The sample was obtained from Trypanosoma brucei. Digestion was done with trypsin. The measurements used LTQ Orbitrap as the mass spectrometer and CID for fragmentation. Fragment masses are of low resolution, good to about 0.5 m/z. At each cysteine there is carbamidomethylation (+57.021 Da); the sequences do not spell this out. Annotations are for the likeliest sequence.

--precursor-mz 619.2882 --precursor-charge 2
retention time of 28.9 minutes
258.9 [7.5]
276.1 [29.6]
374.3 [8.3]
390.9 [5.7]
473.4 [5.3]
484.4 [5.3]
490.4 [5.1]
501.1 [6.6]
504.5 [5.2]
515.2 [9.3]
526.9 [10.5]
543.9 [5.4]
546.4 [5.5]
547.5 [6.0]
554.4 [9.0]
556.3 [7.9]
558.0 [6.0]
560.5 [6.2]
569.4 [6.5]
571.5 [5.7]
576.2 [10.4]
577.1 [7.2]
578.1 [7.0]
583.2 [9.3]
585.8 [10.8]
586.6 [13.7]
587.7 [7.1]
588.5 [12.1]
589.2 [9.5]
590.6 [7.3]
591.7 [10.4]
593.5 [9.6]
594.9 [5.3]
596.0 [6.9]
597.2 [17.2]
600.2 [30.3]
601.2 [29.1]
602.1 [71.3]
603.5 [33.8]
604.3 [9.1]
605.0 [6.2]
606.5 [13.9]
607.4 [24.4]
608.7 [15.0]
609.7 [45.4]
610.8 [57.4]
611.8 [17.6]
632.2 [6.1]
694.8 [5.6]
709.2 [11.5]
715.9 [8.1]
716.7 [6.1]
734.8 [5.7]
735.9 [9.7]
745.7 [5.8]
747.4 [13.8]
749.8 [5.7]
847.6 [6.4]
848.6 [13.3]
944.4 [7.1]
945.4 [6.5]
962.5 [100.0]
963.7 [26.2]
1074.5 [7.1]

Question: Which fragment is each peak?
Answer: 374.3 y3 +NIK, 747.4 y6 +DEE, 848.6 y7 +T, 962.5 y8 +N, 276.1 b2 +FQ, 606.5 b5 +NTD, 589.2 b5-NH3, 1074.5 b9-NH3, 610.8 precursor-H2O^2, 963.7 y8+i

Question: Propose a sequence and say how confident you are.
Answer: FQNTDEENIK (confidence 99%)